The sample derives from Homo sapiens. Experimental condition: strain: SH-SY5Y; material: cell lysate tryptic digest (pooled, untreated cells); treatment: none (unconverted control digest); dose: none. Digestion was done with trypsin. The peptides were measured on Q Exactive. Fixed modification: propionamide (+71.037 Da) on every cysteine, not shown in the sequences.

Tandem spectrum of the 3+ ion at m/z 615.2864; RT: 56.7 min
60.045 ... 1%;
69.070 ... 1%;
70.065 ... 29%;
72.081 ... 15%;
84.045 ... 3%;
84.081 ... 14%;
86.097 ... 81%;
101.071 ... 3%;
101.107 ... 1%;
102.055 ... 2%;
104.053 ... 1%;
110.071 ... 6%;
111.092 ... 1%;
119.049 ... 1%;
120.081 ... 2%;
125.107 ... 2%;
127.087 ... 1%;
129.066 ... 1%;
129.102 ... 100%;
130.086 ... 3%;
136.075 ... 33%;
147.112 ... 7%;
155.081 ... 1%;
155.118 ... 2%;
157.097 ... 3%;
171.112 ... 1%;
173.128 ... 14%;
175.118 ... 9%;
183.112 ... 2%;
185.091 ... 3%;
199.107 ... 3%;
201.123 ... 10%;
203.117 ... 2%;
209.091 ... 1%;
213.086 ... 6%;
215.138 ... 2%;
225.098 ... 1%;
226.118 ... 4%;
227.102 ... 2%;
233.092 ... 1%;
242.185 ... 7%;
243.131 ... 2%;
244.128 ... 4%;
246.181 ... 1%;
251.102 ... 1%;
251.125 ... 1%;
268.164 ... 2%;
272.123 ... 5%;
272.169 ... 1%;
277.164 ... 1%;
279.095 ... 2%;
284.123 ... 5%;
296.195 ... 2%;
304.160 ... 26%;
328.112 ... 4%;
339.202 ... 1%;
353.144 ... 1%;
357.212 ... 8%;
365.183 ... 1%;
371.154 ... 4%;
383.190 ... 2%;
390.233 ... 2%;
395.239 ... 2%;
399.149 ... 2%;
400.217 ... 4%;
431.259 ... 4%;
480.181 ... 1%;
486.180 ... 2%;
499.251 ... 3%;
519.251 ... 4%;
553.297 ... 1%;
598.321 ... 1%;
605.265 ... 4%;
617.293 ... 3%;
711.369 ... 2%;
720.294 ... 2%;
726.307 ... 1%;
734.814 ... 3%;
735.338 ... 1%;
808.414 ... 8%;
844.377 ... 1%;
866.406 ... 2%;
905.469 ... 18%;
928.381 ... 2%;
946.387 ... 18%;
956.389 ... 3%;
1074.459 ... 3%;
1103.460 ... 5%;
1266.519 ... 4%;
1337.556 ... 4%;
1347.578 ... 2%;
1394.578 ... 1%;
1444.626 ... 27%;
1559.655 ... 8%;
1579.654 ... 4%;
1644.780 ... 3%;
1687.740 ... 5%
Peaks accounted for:
- Imm-S, 60.045
- Imm-P, 70.065
- Imm-E-H2O, 84.045
- Imm-K-NH3, 84.081
- Imm-L/I, 86.097
- Imm-K, 101.107
- Imm-E, 102.055
- a1, 129.102
- b1, 157.097
- y1, 175.118
- int. DP-CO, 185.091
- int. PE-CO, 199.107
- int. PE-H2O, 209.091
- int. DP, 213.086
- int. PE, 227.102
- int. KD, 244.128
- b2-NH3, 268.164
- int. PDA, 284.123
- y2, 304.160
- int. DPD, 328.112
- int. PDAS, 371.154
- b3-NH3, 383.190
- int. DPDA, 399.149
- b3, 400.217
- int. PDASK, 499.251
- y4, 605.265
- y5, 720.294
- y14 2+, 844.377
- y7-H2O, 928.381
- y7, 946.387
- y11, 1347.578
- y12, 1444.626
- y13, 1559.655
- y14, 1687.740
ID: [Carbamyl]-IKDPDASKPEDWDER
Chance of being right: 0.90
Monoisotopic mass: 1842.8384 Da; Mass error: -0.6 ppm; Share of listed intensity explained: 62%; Taxon: Homo sapiens; Measured neutral mass: 1842.837 Da